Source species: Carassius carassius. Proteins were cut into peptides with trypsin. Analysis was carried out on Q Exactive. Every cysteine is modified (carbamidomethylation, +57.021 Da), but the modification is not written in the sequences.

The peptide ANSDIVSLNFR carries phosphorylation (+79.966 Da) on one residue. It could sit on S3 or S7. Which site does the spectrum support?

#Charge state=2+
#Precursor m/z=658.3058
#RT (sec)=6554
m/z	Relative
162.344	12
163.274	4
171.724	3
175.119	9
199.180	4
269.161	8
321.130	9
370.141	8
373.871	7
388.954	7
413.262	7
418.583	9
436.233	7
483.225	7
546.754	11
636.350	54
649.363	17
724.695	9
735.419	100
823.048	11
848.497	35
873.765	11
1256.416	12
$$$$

The evidence from y5 at 636.350, y6 at 735.419 and y7 at 848.497 fits S3 and not S7. Site = S3; peptide = ANS[+79.9663]DIVSLNFR.

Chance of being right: 0.99
Fragment matches:
y1 175.119
b4-H3PO4 370.141
y3 436.233
b5-H3PO4 483.225
y5 636.350
y6 735.419
y7 848.497